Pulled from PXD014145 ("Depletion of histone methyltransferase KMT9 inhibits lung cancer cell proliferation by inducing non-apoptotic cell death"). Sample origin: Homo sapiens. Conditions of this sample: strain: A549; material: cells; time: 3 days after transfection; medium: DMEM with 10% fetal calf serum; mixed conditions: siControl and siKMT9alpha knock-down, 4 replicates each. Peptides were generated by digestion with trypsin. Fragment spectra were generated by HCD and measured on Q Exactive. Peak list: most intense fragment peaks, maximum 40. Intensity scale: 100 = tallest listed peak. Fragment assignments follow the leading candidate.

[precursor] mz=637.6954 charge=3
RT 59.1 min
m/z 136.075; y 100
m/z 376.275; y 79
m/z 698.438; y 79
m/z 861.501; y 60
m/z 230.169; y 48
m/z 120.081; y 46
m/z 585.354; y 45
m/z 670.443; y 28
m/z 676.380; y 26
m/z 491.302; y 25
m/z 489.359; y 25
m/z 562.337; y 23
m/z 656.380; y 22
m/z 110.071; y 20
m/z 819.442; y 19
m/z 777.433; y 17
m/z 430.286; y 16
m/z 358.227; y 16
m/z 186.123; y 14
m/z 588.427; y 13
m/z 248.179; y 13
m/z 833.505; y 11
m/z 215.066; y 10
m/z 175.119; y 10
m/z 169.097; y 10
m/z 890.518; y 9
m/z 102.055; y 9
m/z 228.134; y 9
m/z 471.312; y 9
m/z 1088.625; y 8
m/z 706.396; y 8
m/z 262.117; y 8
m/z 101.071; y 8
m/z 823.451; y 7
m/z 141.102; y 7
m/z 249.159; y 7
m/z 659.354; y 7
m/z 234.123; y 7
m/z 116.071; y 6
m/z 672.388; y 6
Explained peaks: 376.275 -> y1; 491.302 -> y2; 562.337 -> y3; 676.380 -> y4; 823.451 -> y5; 777.433 -> y12++; 358.227 -> b1; 471.312 -> b2; 585.354 -> b4; 698.438 -> b5; 861.501 -> b6; 1088.625 -> b8; 659.354 -> y4-NH3; 670.443 -> a5; 833.505 -> a6; 228.134 -> internal-IN; 234.123 -> internal-NF-CO; 262.117 -> internal-NF; 101.071 -> imm. Q; 120.081 -> imm. F; 136.075 -> imm. Y; 230.169 -> intact tag
Top candidate: [TMT6plex]-QLGGLYINFNADK[TMT6plex]
Certainty: 99%
Formula: C82[13C]8H141N19[15N]2O24
Error: -1.2 ppm
Matched intensity: 75%
Bonds covered: 10 of 12
Source protein: Deoxynucleotidyltransferase terminal-interacting protein 2 (DNTTIP2, Q5QJE6)
Residues: 572-584
Species: Homo sapiens
Residues the ladder does not order: I7-N8